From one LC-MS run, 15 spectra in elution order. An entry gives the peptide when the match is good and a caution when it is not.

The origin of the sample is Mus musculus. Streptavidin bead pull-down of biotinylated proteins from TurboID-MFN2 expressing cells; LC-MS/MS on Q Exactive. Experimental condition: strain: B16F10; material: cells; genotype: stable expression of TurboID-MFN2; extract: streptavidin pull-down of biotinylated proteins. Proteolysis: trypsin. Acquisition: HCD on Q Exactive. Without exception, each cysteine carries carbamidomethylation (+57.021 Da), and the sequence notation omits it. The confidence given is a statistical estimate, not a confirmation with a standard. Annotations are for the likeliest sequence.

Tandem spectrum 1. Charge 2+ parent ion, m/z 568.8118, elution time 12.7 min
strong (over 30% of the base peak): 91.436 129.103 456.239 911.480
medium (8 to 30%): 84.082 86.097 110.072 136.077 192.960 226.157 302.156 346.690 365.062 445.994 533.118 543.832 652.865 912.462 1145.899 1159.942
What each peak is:
y(7) 911.480
y(7) 2+ 456.239
b(2) +KP 226.157
y(1)-H2O 129.103
imm K-NH3 84.082
imm L/I 86.097
imm H 110.072
Best match: KPDVLHNWK (uncertain, 50%) or something unlisted (uncertain, 50%)

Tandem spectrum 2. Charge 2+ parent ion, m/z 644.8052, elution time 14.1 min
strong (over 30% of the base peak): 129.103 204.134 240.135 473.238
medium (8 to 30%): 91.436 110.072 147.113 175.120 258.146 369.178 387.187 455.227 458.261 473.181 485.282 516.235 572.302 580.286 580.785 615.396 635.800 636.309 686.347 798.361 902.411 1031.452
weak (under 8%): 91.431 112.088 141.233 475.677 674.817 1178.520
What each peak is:
y(1) +K 147.113
y(2) +G 204.134
y(5) +PGD 473.238
y(6) +V 572.302
y(7) +N 686.347
y(9) +SE 902.411
y(10) +E 1031.452
y(10) 2+ 516.235
y(11) 2+ +K 580.286
b(2) +EK 258.146
b(3) +E 387.187
y(1)-H2O 129.103
y(5)-H2O 455.227
b(2)-H2O 240.135
b(3)-H2O 369.178
b(7)-H2O 798.361
p-H2O 2+ 635.800
Best match: EKESENVPGDGK (secure, 99%)
Mass error: +1.2 ppm

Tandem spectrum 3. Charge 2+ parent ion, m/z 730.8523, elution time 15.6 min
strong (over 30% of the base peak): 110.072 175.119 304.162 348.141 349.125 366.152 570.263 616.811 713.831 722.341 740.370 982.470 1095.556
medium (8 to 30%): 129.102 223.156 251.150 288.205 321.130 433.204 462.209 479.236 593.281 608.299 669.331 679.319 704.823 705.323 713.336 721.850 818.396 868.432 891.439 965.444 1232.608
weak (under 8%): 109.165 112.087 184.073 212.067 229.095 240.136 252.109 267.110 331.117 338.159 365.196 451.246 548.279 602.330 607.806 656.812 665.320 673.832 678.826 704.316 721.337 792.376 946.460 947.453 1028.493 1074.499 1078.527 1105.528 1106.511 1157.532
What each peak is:
y(1) +R 175.119
y(2) +E 304.162
y(3) +E 433.204
y(4) +H 570.263
y(5) +V 669.331
y(6) +A 740.370
y(7) +Q 868.432
y(8) +N 982.470
y(9) +L 1095.556
y(9) 2+ 548.279
y(10) +H 1232.608
y(10) 2+ 616.811
y(11) 2+ +N 673.832
b(2) +NN 229.095
b(3) +H 366.152
b(4) +L 479.236
b(5) +N 593.281
b(6) +Q 721.337
b(7) +A 792.376
b(8) +V 891.439
b(9) +H 1028.493
y(8)-NH3 965.444
y(9)-NH3 1078.527
y(10)-H2O 2+ 607.806
y(10)-NH3 2+ 608.299
y(11)-NH3 2+ 665.320
b(2)-NH3 212.067
b(3)-H2O 348.141
b(3)-NH3 349.125
b(4)-NH3 462.209
b(6)-NH3 704.316
a(3) 338.159
p-H2O 2+ 721.850
p-NH3 2+ 722.341
internal-HL-CO 223.156
internal-HL 251.150
internal-NH 252.109
internal-HE 267.110
internal-NHL 365.196
imm H 110.072
imm R-NH3 112.087
Best match: NNHLNQAVHEER (secure, 99%)
Mass error: -1.1 ppm

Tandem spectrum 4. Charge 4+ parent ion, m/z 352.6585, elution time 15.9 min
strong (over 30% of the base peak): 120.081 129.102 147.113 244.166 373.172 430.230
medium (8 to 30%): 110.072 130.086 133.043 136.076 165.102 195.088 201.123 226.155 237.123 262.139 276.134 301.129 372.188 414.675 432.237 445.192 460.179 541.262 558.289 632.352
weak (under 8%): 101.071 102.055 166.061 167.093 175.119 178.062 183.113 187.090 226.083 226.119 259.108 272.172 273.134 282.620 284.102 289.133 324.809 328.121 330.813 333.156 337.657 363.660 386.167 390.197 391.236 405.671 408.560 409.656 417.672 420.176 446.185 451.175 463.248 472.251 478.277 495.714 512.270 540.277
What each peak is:
y(1) +K 147.113
y(2) +D 262.139
y(3) +Q 390.197
b(7) 2+ 460.179
y(1)-H2O 129.102
y(1)-NH3 130.086
y(3)-H2O 372.188
y(3)-NH3 373.172
y(3)-NH3 2+ 187.090
b(7)-H2O 2+ 451.175
a(2) 237.123
imm Q 101.071
imm H 110.072
imm C(cam) 133.043
imm Y 136.076
Best match: TYHYHCGVQDK (probable, 90%)
Mass error: +0.8 ppm

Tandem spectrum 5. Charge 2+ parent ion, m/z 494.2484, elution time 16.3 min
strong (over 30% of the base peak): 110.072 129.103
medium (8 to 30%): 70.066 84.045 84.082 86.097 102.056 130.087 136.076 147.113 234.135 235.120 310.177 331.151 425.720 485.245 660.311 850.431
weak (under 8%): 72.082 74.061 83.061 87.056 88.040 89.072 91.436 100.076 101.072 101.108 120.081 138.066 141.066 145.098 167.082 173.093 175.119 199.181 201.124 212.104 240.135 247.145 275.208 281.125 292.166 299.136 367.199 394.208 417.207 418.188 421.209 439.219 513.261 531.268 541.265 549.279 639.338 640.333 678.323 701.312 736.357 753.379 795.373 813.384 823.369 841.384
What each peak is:
y(1) +K 147.113
y(2) +Y 310.177
y(3) +E 439.219
y(5) +SI 639.338
y(6) +N 753.379
y(7) +P 850.431
y(7) 2+ 425.720
b(2) +HP 235.120
b(5) +NSI 549.279
b(6) +E 678.323
b(7) +Y 841.384
y(1)-H2O 129.103
y(1)-NH3 130.087
y(2)-H2O 292.166
y(3)-H2O 421.209
y(6)-NH3 736.357
y(7)-NH3 2+ 417.207
b(3)-H2O 331.151
b(4)-H2O 418.188
b(5)-H2O 531.268
b(6)-H2O 660.311
b(7)-H2O 823.369
p-H2O 2+ 485.245
internal-SI 201.124
internal-PN 212.104
internal-PNS-H2O 281.125
internal-PNS 299.136
internal-PNSIE 541.265
imm P 70.066
imm E-H2O 84.045
imm K-NH3 84.082
imm L/I 86.097
imm N 87.056
imm K 101.108
imm E 102.056
imm H 110.072
imm Y 136.076
Best match: HPNSIEYK (secure, 99%)
Mass error: +0.1 ppm

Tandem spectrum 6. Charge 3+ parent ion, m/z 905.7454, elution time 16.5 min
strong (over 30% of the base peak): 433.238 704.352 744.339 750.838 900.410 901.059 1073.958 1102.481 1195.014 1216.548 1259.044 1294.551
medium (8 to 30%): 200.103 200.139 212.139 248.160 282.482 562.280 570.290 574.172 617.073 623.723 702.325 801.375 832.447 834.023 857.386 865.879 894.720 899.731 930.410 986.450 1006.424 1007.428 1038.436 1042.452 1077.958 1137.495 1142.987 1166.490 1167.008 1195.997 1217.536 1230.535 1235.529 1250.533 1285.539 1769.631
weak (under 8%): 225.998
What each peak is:
y(2) +TK 248.160
y(4) +GQ 433.238
y(5) +E 562.280
y(7) +AA 704.352
y(11) 1102.481
y(13) +GG 1216.548
y(23) 2+ 1137.495
b(2) +KA 200.139
b(6) 570.290
b(10) 986.450
b(21) 2+ 1006.424
y(9)-H2O 930.410
y(27)-NH3 2+ 1285.539
p-H2O 3+ 899.731
Best match: KAQGGQASEEGADRNGGPGEDAAEGQTK (probable, 90%)
Mass error: +0.6 ppm

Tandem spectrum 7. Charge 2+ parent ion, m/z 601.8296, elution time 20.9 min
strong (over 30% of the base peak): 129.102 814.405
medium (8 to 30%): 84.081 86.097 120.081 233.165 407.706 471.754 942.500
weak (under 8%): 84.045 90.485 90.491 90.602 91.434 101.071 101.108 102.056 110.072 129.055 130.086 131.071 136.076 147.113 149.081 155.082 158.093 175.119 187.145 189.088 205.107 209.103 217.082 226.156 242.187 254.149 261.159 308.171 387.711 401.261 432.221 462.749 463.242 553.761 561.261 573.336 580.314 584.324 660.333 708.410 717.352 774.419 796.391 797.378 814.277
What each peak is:
y(1) +R 175.119
y(3) +QE 432.221
y(4) +E 561.261
y(5) +V 660.333
y(6) +G 717.352
y(7) +P 814.405
y(7) 2+ 407.706
y(8) +K 942.500
y(8) 2+ 471.754
b(2) +FI 261.159
y(1)-NH3 158.093
y(7)-H2O 796.391
y(7)-NH3 797.378
y(8)-H2O 2+ 462.749
y(8)-NH3 2+ 463.242
a(2) 233.165
internal-PG 155.082
internal-KP 226.156
internal-IK 242.187
internal-PGV 254.149
imm E-H2O 84.045
imm K-NH3 84.081
imm L/I 86.097
imm Q 101.071
imm K 101.108
imm E 102.056
imm F 120.081
Best match: FIKPGVEQER (secure, 99%)
Mass error: -0.7 ppm

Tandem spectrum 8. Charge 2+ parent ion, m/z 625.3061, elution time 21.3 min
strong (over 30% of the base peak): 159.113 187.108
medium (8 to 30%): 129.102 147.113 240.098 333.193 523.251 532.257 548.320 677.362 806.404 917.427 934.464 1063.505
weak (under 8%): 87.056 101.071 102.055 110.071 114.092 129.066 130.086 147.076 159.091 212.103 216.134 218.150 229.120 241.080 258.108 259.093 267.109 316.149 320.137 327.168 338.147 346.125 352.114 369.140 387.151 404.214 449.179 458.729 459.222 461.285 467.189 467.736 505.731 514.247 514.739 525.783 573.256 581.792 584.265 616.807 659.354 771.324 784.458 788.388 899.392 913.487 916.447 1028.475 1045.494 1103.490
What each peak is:
y(1) +K 147.113
y(2) +W 333.193
y(3) +K 461.285
y(4) +S 548.320
y(5) +E 677.362
y(6) +E 806.404
y(7) +Q 934.464
y(7) 2+ 467.736
y(8) +E 1063.505
y(8) 2+ 532.257
y(9) 2+ +V 581.792
b(2) +SV 187.108
b(3) +E 316.149
b(5) +QE 573.256
b(8) +ESK 917.427
b(9) +W 1103.490
y(1)-H2O 129.102
y(1)-NH3 130.086
y(5)-H2O 659.354
y(6)-H2O 788.388
y(7)-H2O 916.447
y(7)-H2O 2+ 458.729
y(8)-H2O 1045.494
y(8)-H2O 2+ 523.251
b(7)-H2O 771.324
a(2) 159.113
internal-SK 216.134
internal-VE 229.120
internal-EQ-H2O 240.098
internal-EE-H2O 241.080
internal-EQ 258.108
internal-EE 259.093
internal-EES 346.125
internal-EQE-H2O 369.140
internal-EQE 387.151
imm Q 101.071
imm E 102.055
imm W 159.091
Best match: SVEQEESKWK (secure, 99%)
Mass error: -0.8 ppm
Probably co-isolated: EAHEPLAVADAK [z=2] - y(2) 218.150, b(3) 338.147, y(4) 404.214, b(4) 467.189, y(8) 784.458

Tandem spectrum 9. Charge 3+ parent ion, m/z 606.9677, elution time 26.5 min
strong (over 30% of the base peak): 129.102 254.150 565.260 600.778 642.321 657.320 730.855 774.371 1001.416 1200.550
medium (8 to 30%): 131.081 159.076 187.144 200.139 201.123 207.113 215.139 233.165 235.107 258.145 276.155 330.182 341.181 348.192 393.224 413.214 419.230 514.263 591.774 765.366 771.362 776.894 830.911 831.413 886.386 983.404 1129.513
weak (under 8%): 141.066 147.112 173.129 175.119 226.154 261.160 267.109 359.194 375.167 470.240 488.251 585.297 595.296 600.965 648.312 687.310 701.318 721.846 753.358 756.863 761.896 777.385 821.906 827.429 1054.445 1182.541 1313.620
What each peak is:
y(1) +K 147.112
y(2) +E 276.155
y(3) +H 413.214
y(3) 2+ 207.113
y(4) +T 514.263
y(5) +A 585.297
y(6) +G 642.321
y(7) +E 771.362
y(8) +D 886.386
y(9) +D 1001.416
y(10) +K 1129.513
y(10) 2+ 565.260
y(11) +A 1200.550
y(11) 2+ 600.778
y(12) 2+ +I 657.320
y(13) 2+ +F 730.855
y(14) 2+ +S 774.371
y(15) 2+ +L 830.911
b(2) +GT 159.076
b(4) +LS 359.194
y(1)-H2O 129.102
y(2)-H2O 258.145
y(7)-H2O 753.358
y(9)-H2O 983.404
y(11)-H2O 1182.541
y(11)-H2O 2+ 591.774
y(12)-H2O 2+ 648.312
y(13)-H2O 2+ 721.846
y(14)-H2O 2+ 765.366
y(15)-H2O 2+ 821.906
b(2)-H2O 141.066
b(3)-H2O 254.150
b(4)-H2O 341.181
b(5)-H2O 488.251
a(2) 131.081
p-H2O 3+ 600.965
internal-LS-CO 173.129
internal-TL-CO 187.144
internal-AK 200.139
internal-LS 201.123
internal-TL 215.139
internal-FI-CO 233.165
internal-SF 235.107
internal-FI 261.160
internal-HE 267.109
internal-LSF-H2O 330.182
internal-LSF 348.192
internal-SFIA 419.230
y(15) 2+ iso1 831.413
Best match: GTLSFIAKDDEGATHEK (secure, 99%)
Mass error: +0.9 ppm

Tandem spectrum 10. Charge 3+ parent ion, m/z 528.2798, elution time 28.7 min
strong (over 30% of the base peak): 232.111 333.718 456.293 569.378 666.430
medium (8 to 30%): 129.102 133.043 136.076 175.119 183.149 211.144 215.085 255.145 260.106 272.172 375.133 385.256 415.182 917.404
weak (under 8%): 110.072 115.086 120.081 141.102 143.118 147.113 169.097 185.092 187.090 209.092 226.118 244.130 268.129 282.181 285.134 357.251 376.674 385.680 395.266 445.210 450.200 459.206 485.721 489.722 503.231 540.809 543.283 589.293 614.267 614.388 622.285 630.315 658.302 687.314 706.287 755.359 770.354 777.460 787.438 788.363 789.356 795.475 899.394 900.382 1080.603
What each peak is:
y(1) +R 175.119
y(2) +P 272.172
y(3) +L 385.256
y(4) +A 456.293
y(5) +L 569.378
y(6) +P 666.430
y(6) 2+ 333.718
y(7) +E 795.475
y(10) +PST 1080.603
y(10) 2+ 540.809
b(2) +CV 260.106
b(3) +D 375.133
b(4) +K 503.231
b(6) +PS 687.314
b(7) +T 788.363
b(8) +E 917.404
b(8) 2+ 459.206
y(2)-NH3 255.145
y(7)-H2O 777.460
b(7)-H2O 770.354
b(7)-H2O 2+ 385.680
b(8)-H2O 899.394
b(8)-NH3 900.382
b(8)-H2O 2+ 450.200
a(1) 133.043
a(2) 232.111
internal-PL-CO 183.149
internal-PS 185.092
internal-PL 211.144
internal-DK 244.130
internal-PLA 282.181
internal-PLAL 395.266
internal-PSTE 415.182
Best match: CVDKPSTEPLALPR (secure, 99%)
Mass error: -0.6 ppm

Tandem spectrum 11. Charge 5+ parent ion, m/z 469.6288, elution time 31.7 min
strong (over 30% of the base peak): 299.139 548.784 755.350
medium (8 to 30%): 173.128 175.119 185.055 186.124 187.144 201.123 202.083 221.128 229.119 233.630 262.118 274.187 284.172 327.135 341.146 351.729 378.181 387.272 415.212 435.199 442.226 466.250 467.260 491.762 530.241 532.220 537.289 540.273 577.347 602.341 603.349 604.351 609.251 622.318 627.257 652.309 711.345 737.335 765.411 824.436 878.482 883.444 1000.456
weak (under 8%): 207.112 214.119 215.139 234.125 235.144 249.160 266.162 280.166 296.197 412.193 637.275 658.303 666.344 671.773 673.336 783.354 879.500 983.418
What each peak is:
y(2) +HK 284.172
y(3) +M 415.212
y(4) +D 530.241
y(5) +Q 658.303
y(6) +P 755.350
y(6) 2+ 378.181
y(7) +K 883.444
y(7) 2+ 442.226
y(8) 2+ +V 491.762
y(9) 2+ +N 548.784
y(10) 2+ +F 622.318
b(2) +SN 202.083
b(9) 1000.456
y(2)-H2O 266.162
y(6)-H2O 737.335
y(9)-NH3 2+ 540.273
b(2)-NH3 185.055
b(7)-NH3 783.354
b(9)-NH3 983.418
internal-PQD 341.146
internal-PQDMH 609.251
Best match: SNNSLHFAETFNVKPQDMHK (secure, 99%)
Mass error: +0.4 ppm

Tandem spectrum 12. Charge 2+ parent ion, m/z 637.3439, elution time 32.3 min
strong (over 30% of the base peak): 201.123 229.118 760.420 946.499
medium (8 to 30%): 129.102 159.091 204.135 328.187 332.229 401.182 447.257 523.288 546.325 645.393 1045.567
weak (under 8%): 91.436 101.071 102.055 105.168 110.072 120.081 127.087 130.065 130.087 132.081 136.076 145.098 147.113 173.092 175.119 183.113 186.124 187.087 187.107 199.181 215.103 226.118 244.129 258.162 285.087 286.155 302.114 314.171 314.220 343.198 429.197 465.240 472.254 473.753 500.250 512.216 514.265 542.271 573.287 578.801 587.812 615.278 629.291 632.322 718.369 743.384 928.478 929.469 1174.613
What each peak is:
y(1) +K 147.113
y(2) +G 204.135
y(3) +K 332.229
y(4) +D 447.257
y(5) +V 546.325
y(6) +V 645.393
y(7) +D 760.420
y(8) +W 946.499
y(8) 2+ 473.753
y(9) +V 1045.567
y(9) 2+ 523.288
y(10) +E 1174.613
y(10) 2+ 587.812
b(2) +VE 229.118
b(3) +V 328.187
b(4) +W 514.265
b(5) +D 629.291
y(1)-H2O 129.102
y(1)-NH3 130.087
y(2)-H2O 186.124
y(2)-NH3 187.107
y(3)-H2O 314.220
y(8)-NH3 929.469
y(8)-NH3 2+ 465.240
y(10)-H2O 2+ 578.801
a(2) 201.123
internal-DV 215.103
internal-DK 244.129
internal-VW-CO 258.162
internal-VW 286.155
internal-WD 302.114
internal-DVV 314.171
internal-VDK 343.198
internal-VWD 401.182
internal-DVVD 429.197
internal-VWDV 500.250
imm E 102.055
imm W 159.091
Best match: VEVWDVVDKGK (secure, 99%)
Mass error: +1.4 ppm

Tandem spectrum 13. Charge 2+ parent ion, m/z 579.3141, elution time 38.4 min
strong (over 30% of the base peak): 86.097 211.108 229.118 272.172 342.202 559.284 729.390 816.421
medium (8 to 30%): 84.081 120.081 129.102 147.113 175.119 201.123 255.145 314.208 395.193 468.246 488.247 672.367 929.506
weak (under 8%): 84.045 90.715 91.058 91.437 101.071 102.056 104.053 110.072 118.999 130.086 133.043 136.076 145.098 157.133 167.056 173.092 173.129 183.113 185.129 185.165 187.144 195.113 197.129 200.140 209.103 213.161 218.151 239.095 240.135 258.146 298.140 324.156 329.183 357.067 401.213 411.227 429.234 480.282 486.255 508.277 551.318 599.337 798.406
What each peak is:
y(1) +R 175.119
y(2) +P 272.172
y(3) +E 401.213
y(4) +S 488.247
y(5) +A 559.284
y(6) +L 672.367
y(7) +G 729.390
y(8) +S 816.421
y(9) +L 929.506
b(2) +(+42.01)-SV 229.118
b(3) +L 342.202
b(4) +S 429.234
b(5) +G 486.255
b(6) +L 599.337
y(2)-NH3 255.145
y(8)-H2O 798.406
b(2)-H2O 211.108
b(4)-H2O 411.227
b(5)-H2O 468.246
a(1) 102.056
a(2) 201.123
a(3) 314.208
internal-LA-CO 157.133
internal-LA 185.129
internal-VL-CO 185.165
internal-VL 213.161
internal-LSG-H2O 240.135
internal-LSG 258.146
internal-SGLA 329.183
imm E-H2O 84.045
imm L/I 86.097
Best match: (+42.01)-SVLSGLASEPR (secure, 99%)
Mass error: +4.2 ppm

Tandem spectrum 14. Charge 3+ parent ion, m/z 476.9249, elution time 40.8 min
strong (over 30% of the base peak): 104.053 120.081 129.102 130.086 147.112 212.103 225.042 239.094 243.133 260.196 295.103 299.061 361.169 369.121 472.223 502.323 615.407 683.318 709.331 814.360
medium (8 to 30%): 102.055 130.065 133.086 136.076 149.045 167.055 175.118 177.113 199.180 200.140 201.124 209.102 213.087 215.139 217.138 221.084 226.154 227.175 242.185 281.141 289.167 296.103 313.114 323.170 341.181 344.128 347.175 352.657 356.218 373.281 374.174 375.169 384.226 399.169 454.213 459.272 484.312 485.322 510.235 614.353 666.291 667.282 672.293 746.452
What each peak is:
y(1) +K 147.112
y(2) +L 260.196
y(3) +I 373.281
y(4) +E 502.323
y(5) +L 615.407
y(6) +M 746.452
b(2) +KP 226.154
b(3) +D 341.181
b(4) +M 472.223
b(6) +PN 683.318
b(7) +M 814.360
y(1)-H2O 129.102
y(1)-NH3 130.086
y(2)-H2O 242.185
y(4)-H2O 484.312
b(3)-H2O 323.170
b(4)-H2O 454.213
b(6)-NH3 666.291
b(7)-NH3 2+ 399.169
internal-IL-CO 199.180
internal-PN 212.103
internal-PD 213.087
internal-LE-CO 215.139
internal-IL 227.175
internal-LE 243.133
internal-PDM 344.128
internal-LEI 356.218
internal-MLE 374.174
imm E 102.055
imm M 104.053
Best match: KPDMPNMLEILK (secure, 99%)
Mass error: +0.9 ppm

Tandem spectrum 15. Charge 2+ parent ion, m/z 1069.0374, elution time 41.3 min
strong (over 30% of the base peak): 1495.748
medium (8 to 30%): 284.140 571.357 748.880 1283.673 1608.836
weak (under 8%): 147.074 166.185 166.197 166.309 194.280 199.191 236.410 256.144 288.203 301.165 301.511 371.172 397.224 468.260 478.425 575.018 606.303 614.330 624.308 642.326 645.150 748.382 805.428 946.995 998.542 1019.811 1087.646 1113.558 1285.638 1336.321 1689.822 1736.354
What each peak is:
y(2) +LR 288.203
y(5) +PSV 571.357
y(9) 998.542
y(10) +D 1113.558
y(12) +GL 1283.673
y(14) +PD 1495.748
y(14) 2+ 748.382
y(15) +L 1608.836
b(6) 642.326
b(6)-H2O 624.308
a(6) 614.330
internal-PW-CO 256.144
internal-PW 284.140
internal-SPW 371.172
internal-PWL 397.224
Best match: ASSPWLPDGLDQNANPSVLR (probable, 90%)
Mass error: +0.1 ppm